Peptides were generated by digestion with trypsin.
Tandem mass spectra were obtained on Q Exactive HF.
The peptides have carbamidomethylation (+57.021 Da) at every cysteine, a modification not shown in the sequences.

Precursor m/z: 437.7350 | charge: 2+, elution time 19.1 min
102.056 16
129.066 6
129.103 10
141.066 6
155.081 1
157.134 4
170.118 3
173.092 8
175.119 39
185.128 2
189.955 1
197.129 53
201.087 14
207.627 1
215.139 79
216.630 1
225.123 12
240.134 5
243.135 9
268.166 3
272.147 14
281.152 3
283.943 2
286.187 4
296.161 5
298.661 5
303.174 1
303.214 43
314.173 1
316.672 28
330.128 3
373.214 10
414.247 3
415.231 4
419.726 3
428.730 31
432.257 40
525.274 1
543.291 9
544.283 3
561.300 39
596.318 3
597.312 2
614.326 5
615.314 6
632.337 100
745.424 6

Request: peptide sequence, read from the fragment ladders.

The precursor ion (m/z 437.7350, charge 2+) has a neutral mass of 873.455 Da.

y ions, from the C-terminus, starting at water plus a proton (19.018):
y1 175.119: +156.101 = R
y2 303.214: +128.095 = K
y3 432.257: +129.043 = E
y4 561.300: +129.043 = E
y5 632.337: +71.037 = A
y6 745.424: +113.087 = L/I
Remaining mass between the last y ion and MH+: 129.04 = E

b ions: N-terminus first, starting mass one proton (1.007):
b2 243.135: +242.128 = maybe E + L/I, or K + N; order not shown
b3 314.173: +71.038 = A

The peptide that matches is ELAEEKR, with a calculated mass of 873.456 Da. Caveat: nothing in these steps tells L from I.

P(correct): 0.99
Explained peaks:
175.119	y1
303.214	y2
432.257	y3
561.300	y4
281.152	y4^2+
632.337	y5
316.672	y5^2+
745.424	y6
373.214	y6^2+
243.135	b2
314.173	b3
286.187	y2-NH3
414.247	y3-H2O
415.231	y3-NH3
543.291	y4-H2O
272.147	y4-H2O^2+
614.326	y5-H2O
615.314	y5-NH3
225.123	b2-H2O
296.161	b3-H2O
102.056	a1
215.139	a2
428.730	precursor-H2O^2+
157.134	LA-CO internal
173.092	AE-CO internal
185.128	LA internal
201.087	AE internal
330.128	AEE internal